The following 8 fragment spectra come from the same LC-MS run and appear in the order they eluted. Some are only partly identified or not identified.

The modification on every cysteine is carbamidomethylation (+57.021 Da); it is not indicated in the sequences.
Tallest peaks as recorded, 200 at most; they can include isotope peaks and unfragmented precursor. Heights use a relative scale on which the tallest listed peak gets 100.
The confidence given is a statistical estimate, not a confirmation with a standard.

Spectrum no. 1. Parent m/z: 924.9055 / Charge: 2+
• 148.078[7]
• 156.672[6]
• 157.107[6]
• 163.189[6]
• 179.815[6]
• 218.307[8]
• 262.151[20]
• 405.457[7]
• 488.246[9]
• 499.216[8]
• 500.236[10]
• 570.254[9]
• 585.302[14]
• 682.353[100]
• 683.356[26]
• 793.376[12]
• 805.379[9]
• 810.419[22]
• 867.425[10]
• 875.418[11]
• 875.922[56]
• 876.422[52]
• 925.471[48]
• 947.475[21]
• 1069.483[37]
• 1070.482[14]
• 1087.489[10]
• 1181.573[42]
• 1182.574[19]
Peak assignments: y2 (262.151), y4 (488.246), y5 (585.302), y6 (682.353), y7 (810.419), y8 (947.475), y10 (1181.573), y1-H2O (157.107), y7-NH3 (793.376), b6-H3PO4 (499.216), b7-H3PO4 (570.254), b11-H3PO4 (1069.483), precursor-H3PO4++ (875.922), internal-PHHQ (500.236), y6 M+1 (683.356), precursor-H3PO4++ M+1 (876.422), b11-H3PO4 M+1 (1070.482), y10 M+1 (1182.574)
Peptide matches:
* AASS(ph)EAAPHHQPPPESR [low, 60%]
* AAS(ph)SEAAPHHQPPPESR [low, 40%]
Localization is not certain.
Protein's organism: Mus musculus; Neutral mass: 1847.796 Da

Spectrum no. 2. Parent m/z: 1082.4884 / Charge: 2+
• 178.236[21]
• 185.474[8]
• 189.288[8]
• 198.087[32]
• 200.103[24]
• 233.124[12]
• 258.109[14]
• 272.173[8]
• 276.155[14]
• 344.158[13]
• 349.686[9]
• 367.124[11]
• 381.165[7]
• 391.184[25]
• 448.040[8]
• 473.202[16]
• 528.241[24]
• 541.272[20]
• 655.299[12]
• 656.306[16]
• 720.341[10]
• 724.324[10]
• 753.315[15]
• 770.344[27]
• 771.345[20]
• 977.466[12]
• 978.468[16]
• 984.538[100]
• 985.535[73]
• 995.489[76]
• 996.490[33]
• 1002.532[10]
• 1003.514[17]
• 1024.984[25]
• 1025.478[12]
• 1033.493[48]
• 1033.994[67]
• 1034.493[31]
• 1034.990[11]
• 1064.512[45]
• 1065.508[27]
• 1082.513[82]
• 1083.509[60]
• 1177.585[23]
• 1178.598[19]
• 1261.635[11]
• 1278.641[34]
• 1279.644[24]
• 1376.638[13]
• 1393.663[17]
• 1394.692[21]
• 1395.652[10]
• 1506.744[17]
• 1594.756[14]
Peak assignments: y2 (276.155), y3 (391.184), y4 (528.241), y5 (656.306), y6 (770.344), y8 (995.489), y11 (1376.638), b4 (344.158), b5 (473.202), y6-NH3 (753.315), y8-H2O (977.466), y8-NH3 (978.468), y9-H3PO4 (1064.512), y10-H3PO4 (1177.585), y11-H3PO4 (1278.641), y12-H3PO4 (1393.663), y13-H3PO4 (1506.744), b3-H2O (198.087), b7-H2O (655.299), precursor-H3PO4++ (1033.493), internal-AQ (200.103), internal-QE (258.109), internal-PKNQHD (720.341), y6 M+1 (771.345), y8 M+1 (996.490), precursor-H3PO4++ M+1 (1033.994), precursor-H3PO4++ M+2 (1034.493), precursor-H3PO4++ M+3 (1034.990), y9-H3PO4 M+1 (1065.508), y10-H3PO4 M+1 (1178.598), y11-H3PO4 M+1 (1279.644)
Peptide matches:
* GSAQESLDTIS(ph)PKNQHDEK [very high, 99%]
Mods: phosphorylation on S11; Monoisotopic mass: 2162.9481 Da; Protein's organism: Mus musculus; Neutral mass: 2162.962 Da

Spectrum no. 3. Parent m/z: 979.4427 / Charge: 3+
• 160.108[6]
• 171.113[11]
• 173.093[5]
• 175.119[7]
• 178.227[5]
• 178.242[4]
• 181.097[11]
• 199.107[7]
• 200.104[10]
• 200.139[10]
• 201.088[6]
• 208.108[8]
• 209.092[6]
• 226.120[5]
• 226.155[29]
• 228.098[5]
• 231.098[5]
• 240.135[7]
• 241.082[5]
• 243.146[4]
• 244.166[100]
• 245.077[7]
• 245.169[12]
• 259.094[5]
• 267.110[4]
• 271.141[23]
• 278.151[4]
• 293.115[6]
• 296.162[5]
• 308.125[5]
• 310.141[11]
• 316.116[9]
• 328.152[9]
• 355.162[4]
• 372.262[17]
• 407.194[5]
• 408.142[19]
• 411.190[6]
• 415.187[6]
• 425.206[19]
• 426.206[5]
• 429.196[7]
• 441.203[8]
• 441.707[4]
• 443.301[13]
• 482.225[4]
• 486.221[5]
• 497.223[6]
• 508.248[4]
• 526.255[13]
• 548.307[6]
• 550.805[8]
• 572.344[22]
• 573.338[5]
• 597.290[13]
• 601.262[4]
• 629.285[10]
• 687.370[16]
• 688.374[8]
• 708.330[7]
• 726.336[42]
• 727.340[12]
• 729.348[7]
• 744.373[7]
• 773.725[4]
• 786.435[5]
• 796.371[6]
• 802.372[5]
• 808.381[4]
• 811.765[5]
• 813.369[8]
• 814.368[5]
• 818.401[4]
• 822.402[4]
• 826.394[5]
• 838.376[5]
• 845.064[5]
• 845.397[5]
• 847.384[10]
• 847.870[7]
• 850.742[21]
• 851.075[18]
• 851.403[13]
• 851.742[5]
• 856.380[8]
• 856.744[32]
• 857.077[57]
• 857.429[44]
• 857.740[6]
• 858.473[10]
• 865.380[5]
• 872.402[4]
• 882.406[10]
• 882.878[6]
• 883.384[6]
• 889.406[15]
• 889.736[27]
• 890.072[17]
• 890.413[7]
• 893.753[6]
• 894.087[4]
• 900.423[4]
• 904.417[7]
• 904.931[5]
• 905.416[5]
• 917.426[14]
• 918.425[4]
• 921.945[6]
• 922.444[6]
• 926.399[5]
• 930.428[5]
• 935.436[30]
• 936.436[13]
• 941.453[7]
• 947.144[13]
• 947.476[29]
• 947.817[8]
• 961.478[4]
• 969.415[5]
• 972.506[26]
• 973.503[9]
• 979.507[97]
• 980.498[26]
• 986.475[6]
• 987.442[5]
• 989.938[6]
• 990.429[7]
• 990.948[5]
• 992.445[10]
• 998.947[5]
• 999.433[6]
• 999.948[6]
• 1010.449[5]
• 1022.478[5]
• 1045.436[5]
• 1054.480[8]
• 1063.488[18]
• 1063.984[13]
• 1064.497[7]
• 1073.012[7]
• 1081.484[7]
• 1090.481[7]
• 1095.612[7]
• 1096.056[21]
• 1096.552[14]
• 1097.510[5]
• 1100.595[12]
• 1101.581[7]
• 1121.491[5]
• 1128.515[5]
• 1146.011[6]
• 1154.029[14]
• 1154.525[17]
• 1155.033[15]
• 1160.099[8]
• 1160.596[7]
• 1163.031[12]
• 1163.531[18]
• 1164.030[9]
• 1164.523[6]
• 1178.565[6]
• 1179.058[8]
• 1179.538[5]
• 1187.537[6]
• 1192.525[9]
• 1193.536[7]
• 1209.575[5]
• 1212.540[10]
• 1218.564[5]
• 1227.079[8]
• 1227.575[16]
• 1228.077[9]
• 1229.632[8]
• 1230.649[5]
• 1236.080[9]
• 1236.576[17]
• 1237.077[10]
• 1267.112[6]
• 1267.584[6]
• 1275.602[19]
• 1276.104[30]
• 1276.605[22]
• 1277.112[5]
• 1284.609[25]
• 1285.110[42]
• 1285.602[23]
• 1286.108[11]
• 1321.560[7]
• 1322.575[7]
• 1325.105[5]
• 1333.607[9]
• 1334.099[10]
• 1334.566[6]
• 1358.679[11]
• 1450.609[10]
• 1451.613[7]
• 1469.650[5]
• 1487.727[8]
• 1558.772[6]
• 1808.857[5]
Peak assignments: y2 (244.166), y3 (372.262), y4 (443.301), y5 (572.344), y6 (687.370), y7 (786.435), y9 (972.506), y10 (1100.595), y10++ (550.805), y11 (1229.632), y12 (1358.679), y13 (1487.727), y13++ (744.373), y14 (1558.772), y20++ (1121.491), y24++ (1333.607), b3 (271.141), y2-H2O (226.155), y17-H3PO4++ (921.945), y18-H3PO4++ (986.475), y22-H3PO4++ (1187.537), y23-H3PO4++ (1236.080), y24-H3PO4++ (1284.609), y24-NH3++ (1325.105), a3 (243.146), internal-PPT-H2O (278.151), internal-PPT (296.162), internal-PTE-H2O (310.141), internal-DEA (316.116), internal-PTE (328.152), internal-AVDE (415.187), internal-PPTE (425.206), internal-PPTET (526.255), internal-PPTETA (597.290), y2 M+1 (245.169), internal-PPTE M+1 (426.206), y6 M+1 (688.374), y17-H3PO4++ M+1 (922.444), y9 M+1 (973.503), y23-H3PO4++ M+1 (1236.576), y23-H3PO4++ M+2 (1237.077), y24-H3PO4++ M+1 (1285.110), y24-H3PO4++ M+2 (1285.602), y24-H3PO4++ M+3 (1286.108), y24++ M+1 (1334.099)
Peptide matches:
* AAQPPTETAES(ph)SQAEEEKDAVDEAKPK [low, 55%]
* AAQPPTETAESS(ph)QAEEEKDAVDEAKPK [low, 40%]
Localization is not certain.
Protein's organism: Mus musculus; Neutral mass: 2935.306 Da

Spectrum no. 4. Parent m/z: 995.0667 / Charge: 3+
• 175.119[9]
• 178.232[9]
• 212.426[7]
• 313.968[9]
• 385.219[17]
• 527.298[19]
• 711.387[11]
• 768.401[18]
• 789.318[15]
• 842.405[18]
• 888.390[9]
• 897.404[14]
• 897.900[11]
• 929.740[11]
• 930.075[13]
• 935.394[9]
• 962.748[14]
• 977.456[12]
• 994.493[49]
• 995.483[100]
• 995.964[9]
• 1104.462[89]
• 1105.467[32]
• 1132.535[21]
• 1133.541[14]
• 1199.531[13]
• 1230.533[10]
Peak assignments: y1 (175.119), y5 (527.298), y7 (711.387), y8 (768.401), b3 (385.219), b6 (789.318), b7 (888.390), b9 (1104.462), y10-NH3 (977.456), y12-H3PO4 (1230.533), b9 M+1 (1105.467)
Peptide matches:
* RLDCEDVTDPSTEHS(ph)S(ph)PEGPSPGPTR [low, 55%]
* RLDCEDVTDPS(ph)TEHSS(ph)PEGPSPGPTR [very low, 10%]
* RLDCEDVTDPST(ph)EHSS(ph)PEGPSPGPTR [very low, 5%]
* RLDCEDVTDPS(ph)TEHS(ph)SPEGPSPGPTR [very low, 5%]
* something unlisted [very low, 25%]
Localization is not certain.
Neutral mass: 2982.178 Da

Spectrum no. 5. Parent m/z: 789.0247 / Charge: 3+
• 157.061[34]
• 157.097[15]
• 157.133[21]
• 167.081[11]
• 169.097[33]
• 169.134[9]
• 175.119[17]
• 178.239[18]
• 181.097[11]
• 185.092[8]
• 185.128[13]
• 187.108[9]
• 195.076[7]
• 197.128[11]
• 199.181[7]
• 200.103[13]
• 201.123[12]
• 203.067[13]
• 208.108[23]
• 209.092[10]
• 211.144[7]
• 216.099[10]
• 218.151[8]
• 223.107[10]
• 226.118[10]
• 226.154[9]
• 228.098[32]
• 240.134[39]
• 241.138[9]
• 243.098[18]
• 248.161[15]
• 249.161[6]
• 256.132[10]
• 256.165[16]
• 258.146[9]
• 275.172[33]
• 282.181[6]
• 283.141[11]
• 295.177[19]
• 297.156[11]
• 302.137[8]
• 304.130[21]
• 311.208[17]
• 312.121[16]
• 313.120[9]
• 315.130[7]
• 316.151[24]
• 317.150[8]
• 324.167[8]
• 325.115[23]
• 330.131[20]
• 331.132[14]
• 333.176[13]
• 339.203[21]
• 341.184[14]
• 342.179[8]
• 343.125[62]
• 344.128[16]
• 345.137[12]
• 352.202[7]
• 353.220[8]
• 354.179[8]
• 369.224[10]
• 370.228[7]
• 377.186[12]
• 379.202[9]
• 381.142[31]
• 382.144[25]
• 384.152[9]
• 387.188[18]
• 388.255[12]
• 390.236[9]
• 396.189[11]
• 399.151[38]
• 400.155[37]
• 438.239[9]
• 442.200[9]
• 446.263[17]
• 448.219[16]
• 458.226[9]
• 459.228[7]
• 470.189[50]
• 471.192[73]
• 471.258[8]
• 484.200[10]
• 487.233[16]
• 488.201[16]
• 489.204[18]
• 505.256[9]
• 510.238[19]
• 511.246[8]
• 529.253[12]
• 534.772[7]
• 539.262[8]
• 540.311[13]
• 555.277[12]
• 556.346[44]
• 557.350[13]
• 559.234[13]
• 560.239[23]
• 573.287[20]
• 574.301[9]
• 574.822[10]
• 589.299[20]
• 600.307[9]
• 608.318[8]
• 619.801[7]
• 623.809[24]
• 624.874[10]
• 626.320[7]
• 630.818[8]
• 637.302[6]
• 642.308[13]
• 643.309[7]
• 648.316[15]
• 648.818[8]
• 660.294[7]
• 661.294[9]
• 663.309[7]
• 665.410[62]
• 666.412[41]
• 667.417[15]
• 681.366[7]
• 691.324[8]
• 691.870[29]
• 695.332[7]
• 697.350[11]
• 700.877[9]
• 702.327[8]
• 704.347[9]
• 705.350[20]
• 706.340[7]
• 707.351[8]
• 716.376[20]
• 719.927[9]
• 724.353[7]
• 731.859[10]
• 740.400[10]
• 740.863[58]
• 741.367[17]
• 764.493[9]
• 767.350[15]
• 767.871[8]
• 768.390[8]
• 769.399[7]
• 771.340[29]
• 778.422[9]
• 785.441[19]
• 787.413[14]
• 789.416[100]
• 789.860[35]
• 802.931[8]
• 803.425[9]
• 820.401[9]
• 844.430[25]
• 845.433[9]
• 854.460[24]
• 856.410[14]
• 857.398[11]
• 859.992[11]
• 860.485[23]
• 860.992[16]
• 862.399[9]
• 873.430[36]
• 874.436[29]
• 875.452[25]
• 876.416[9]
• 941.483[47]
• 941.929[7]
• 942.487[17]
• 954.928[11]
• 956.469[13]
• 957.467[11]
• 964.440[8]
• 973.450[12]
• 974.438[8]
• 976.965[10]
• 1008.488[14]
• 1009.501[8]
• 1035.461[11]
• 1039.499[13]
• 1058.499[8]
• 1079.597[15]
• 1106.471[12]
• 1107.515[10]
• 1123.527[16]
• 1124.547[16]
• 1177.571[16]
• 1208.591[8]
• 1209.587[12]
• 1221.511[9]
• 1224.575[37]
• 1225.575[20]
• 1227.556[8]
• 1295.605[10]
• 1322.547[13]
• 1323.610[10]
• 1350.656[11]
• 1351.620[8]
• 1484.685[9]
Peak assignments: y2 (248.161), y3 (379.202), y4 (510.238), b2 (203.067), b3 (316.151), b4 (387.188), b5 (458.226), y3-H2O++ (181.097), y9-NH3 (1008.488), b13-H2O (1322.547), y4 M+1 (511.246)
Peptide matches:
* SDIAAAQQSGMS(ph)LSNSKVMMTK [very low, 35%]
* SDIAAAQQS(ph)GMSLSNSKVMMTK [very low, 25%]
* SDIAAAQQSGMSLS(ph)NSKVMMTK [very low, 20%]
* SDIAAAQQSGMSLSNS(ph)KVMMTK [very low, 10%]
Localization is not certain.
Protein's organism: Mus musculus; Neutral mass: 2364.052 Da

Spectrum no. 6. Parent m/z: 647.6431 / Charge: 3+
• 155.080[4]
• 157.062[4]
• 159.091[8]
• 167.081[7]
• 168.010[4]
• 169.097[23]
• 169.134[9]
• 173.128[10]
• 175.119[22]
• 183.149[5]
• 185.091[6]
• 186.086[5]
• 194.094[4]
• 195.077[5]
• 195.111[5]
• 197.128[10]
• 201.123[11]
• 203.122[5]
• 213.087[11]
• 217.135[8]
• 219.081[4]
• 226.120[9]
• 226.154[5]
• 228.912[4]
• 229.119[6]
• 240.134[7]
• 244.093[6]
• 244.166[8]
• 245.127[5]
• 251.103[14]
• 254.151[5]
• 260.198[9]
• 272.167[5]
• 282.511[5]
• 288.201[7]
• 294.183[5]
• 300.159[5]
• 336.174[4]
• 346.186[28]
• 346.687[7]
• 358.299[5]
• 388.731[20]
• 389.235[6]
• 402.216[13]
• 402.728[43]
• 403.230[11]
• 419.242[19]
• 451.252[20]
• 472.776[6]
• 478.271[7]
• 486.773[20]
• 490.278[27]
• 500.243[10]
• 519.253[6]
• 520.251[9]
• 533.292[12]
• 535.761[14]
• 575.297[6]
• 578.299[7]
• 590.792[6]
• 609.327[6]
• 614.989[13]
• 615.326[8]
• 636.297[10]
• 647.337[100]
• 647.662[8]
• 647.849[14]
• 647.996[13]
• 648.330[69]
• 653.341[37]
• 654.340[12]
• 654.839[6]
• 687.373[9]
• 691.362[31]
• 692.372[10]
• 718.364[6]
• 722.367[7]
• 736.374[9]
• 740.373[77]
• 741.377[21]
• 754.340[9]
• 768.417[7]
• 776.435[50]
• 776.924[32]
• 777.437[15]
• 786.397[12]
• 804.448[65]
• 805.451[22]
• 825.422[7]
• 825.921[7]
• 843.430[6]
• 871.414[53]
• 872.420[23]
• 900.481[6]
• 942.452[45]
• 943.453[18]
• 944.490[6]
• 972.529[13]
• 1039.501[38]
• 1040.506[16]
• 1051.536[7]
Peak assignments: y1 (175.119), y3 (419.242), y4 (490.278), y5 (653.341), y6 (740.373), y7 (871.414), y8 (942.452), y9 (1039.501), y9++ (520.251), b9++ (500.243), b10++ (535.761), y3-NH3 (402.216), y6-H2O (722.367), y14-H3PO4++ (786.397), b3-H2O (254.151), b7-H3PO4 (691.362), b7-H3PO4++ (346.186), b8-H3PO4 (804.448), b8-H3PO4++ (402.728), b9-H3PO4++ (451.252), b10-H3PO4 (972.529), b10-H3PO4++ (486.773), a3 (244.166), precursor-H3PO4+++ (614.989), internal-PA (169.097), internal-SI-CO (173.128), internal-SI (201.123), internal-PF-CO (217.135), internal-MS (219.081), internal-PF (245.127), internal-SY (251.103), b7-H3PO4++ M+1 (346.687), b8-H3PO4++ M+1 (403.230), precursor-H3PO4+++ M+1 (615.326), y5 M+1 (654.340), b7-H3PO4 M+1 (692.372), y6 M+1 (741.377), b8-H3PO4 M+1 (805.451), y7 M+1 (872.420), y8 M+1 (943.453), y9 M+1 (1040.506)
Peptide matches:
* ASIHRGS(ph)IPAMSYAPFR [moderate, 80%]
* AS(ph)IHRGSIPAMSYAPFR [very low, 10%]
Localization is not certain.
Protein's organism: Mus musculus; Neutral mass: 1939.907 Da

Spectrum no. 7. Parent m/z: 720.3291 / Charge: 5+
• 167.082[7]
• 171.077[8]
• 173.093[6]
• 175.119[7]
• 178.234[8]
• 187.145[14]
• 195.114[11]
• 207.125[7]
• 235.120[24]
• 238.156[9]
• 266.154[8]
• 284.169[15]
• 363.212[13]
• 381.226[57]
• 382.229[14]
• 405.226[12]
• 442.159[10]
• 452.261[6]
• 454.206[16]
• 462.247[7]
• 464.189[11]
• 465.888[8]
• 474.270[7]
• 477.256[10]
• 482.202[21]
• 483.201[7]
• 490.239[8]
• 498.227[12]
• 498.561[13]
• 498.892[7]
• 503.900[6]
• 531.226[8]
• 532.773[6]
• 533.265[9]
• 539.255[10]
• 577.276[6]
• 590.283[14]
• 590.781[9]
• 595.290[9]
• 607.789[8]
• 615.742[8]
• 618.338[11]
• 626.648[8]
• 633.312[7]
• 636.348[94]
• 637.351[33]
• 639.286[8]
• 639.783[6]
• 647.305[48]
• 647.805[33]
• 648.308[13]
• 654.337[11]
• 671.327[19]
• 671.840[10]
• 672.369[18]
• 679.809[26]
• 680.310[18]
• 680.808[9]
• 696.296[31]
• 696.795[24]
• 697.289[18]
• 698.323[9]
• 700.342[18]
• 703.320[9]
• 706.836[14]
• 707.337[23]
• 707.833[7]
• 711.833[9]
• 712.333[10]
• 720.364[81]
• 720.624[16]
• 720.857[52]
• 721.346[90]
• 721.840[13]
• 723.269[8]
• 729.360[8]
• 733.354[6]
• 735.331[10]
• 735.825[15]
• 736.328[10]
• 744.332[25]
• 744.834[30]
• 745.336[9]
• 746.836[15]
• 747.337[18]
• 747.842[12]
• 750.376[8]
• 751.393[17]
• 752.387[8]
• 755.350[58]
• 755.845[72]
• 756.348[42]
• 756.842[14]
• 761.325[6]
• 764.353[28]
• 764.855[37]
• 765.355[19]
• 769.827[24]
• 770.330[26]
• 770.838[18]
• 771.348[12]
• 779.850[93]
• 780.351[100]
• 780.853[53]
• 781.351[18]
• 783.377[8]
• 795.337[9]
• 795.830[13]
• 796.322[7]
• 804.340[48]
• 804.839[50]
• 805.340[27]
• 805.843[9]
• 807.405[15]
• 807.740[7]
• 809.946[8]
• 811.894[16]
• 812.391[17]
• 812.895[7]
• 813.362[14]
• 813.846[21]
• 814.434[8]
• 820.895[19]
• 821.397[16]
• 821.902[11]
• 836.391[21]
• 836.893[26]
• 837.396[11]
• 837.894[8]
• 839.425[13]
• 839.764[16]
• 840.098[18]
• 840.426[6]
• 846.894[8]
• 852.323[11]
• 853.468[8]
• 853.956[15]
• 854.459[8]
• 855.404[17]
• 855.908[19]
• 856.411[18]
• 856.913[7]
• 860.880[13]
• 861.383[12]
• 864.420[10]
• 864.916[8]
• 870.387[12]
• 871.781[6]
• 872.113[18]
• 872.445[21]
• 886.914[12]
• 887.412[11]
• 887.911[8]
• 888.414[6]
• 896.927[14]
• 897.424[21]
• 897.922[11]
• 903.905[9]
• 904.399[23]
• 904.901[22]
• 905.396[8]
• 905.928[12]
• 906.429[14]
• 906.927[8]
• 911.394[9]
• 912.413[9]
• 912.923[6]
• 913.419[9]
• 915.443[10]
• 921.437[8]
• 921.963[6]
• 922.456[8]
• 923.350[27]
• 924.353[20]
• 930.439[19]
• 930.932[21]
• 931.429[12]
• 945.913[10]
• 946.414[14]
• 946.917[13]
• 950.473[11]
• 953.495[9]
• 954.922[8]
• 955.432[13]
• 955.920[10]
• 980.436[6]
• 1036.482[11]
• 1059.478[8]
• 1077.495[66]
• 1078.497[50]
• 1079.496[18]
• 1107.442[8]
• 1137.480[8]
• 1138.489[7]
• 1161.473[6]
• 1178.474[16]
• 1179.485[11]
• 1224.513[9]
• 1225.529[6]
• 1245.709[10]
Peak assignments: y2 (284.169), y3 (381.226), y4 (452.261), y6 (636.348), y9 (980.436), y10 (1077.495), y10++ (539.255), y11++ (607.789), y13++ (679.809), y14++ (744.332), y15++ (779.850), y16++ (836.391), y17++ (886.914), y18++ (930.439), b3 (405.226), b7 (911.394), b11++ (696.296), b12++ (769.827), b19+++ (747.337), y3-H2O (363.212), y6-H2O (618.338), y7-H2O (733.354), y10-H2O (1059.478), y14-H2O++ (735.331), y14-NH3++ (735.825), y18-H2O++ (921.437), b6-H3PO4 (700.342), b8-H3PO4 (950.473), b9-H3PO4++ (532.773), b10-H3PO4++ (590.283), b11-H3PO4++ (647.305), b12-NH3++ (761.325), b13-H3PO4++ (764.353), b13-H2O++ (804.340), b14-H3PO4++ (820.895), b14-H2O++ (860.880), b15-H3PO4++ (864.420), b15-H2O++ (904.399), b16-H2O++ (954.922), internal-HP-CO (207.125), internal-HP (235.120), internal-PNDD (442.159), internal-HPND (464.189), internal-PSAPH (490.239), y3 M+1 (382.229), b10-H3PO4++ M+1 (590.781), y6 M+1 (637.351), b11-H3PO4++ M+1 (647.805), b11-H3PO4++ M+2 (648.308), y13++ M+1 (680.310), y13++ M+2 (680.808), b11++ M+1 (696.795), y14-NH3++ M+1 (736.328), y14++ M+1 (744.834), y14++ M+2 (745.336), b13-H3PO4++ M+1 (764.855), b13-H3PO4++ M+2 (765.355), b12++ M+1 (770.330), b12++ M+2 (770.838), y15++ M+1 (780.351), y15++ M+2 (780.853), y15++ M+3 (781.351), b13-H2O++ M+1 (804.839), b13-H2O++ M+2 (805.340), b13-H2O++ M+3 (805.843), b14-H3PO4++ M+1 (821.397), b14-H3PO4++ M+2 (821.902), y16++ M+1 (836.893), y16++ M+2 (837.396), y16++ M+3 (837.894), b14-H2O++ M+1 (861.383), b15-H3PO4++ M+1 (864.916), y17++ M+1 (887.412), y17++ M+2 (887.911), y17++ M+3 (888.414), b15-H2O++ M+1 (904.901), b15-H2O++ M+2 (905.396), b16-H2O++ M+1 (955.432), y10 M+1 (1078.497), y10 M+2 (1079.496)
Peptide matches:
* FRTPS(ph)ELHNDNFSLSTIAEGSHPNDDPSAPHK [high, 90%]
* FRT(ph)PSELHNDNFSLSTIAEGSHPNDDPSAPHK [very low, 10%]
Localization is not certain.
Mods: phosphorylation on S5; Monoisotopic mass: 3596.5958 Da; Protein's organism: Mus musculus; Neutral mass: 3596.609 Da

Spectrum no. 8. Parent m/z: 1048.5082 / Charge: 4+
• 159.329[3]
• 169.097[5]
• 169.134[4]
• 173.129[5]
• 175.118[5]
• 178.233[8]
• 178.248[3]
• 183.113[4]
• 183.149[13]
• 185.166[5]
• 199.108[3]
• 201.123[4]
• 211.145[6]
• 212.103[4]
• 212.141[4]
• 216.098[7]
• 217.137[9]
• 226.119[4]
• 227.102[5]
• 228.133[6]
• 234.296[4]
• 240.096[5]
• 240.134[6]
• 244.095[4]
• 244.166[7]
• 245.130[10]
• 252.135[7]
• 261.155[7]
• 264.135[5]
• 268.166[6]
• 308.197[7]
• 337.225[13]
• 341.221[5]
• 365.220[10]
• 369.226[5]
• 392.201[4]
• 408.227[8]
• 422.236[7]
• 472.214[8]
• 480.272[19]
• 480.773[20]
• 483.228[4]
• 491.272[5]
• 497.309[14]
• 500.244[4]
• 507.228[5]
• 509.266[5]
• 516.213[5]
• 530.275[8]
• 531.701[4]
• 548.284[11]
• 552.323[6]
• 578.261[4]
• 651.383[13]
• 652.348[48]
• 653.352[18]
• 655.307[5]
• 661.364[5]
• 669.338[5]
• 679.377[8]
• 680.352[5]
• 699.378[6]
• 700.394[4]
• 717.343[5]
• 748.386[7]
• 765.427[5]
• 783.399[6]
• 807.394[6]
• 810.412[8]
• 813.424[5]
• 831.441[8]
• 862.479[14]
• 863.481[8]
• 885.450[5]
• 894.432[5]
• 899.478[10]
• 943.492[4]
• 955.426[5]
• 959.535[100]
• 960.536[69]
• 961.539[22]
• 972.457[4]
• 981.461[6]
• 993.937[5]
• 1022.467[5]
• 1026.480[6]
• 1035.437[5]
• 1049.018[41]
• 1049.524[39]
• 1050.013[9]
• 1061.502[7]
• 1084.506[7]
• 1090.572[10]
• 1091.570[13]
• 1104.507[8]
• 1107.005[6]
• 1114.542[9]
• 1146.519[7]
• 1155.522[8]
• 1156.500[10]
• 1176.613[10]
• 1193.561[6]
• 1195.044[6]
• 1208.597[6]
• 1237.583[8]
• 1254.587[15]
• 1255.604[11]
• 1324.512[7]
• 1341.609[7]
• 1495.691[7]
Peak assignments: y2 (261.155), y3 (408.227), y5 (652.348), y6 (765.427), y7 (862.479), y8 (959.535), y8++ (480.272), y9 (1090.572), b2 (216.098), b4 (472.214), b9 (1084.506), b10 (1155.522), b10++ (578.261), b11 (1254.587), b12 (1341.609), y6-NH3 (748.386), b11-NH3 (1237.583), internal-PGP (252.135), internal-IPG (268.166), internal-PPL (308.197), internal-IPGP (365.220), internal-PGPLG (422.236), y8++ M+1 (480.773), y5 M+1 (653.352), y7 M+1 (863.481), y8 M+1 (960.536), y8 M+2 (961.539), y9 M+1 (1091.570)
Peptide matches:
* SQQQKPEEEAVSSSQS(ph)PTATEIPGPLGSGLMPPLPFFNK [low, 50%]
* SQQQKPEEEAVSSS(ph)QSPTATEIPGPLGSGLMPPLPFFNK [very low, 15%]
* SQQQKPEEEAVSS(ph)SQSPTATEIPGPLGSGLMPPLPFFNK [very low, 10%]
* something unlisted [very low, 25%]
Localization is not certain.
Neutral mass: 4190.004 Da

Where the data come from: Organism of origin: Mus musculus. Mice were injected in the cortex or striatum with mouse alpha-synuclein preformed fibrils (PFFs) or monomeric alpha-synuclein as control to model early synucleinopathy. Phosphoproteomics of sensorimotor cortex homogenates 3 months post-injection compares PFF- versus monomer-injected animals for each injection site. Conditions of this sample: strain: C57; material: sensorimotor cortex homogenate; treatment: monomeric alpha-synuclein (control); time: 3 months post-injection; extract: phosphopeptide enrichment (PolyMAC). Digestion protease: trypsin. MS2 spectra: HCD, acquired on Orbitrap Fusion Lumos.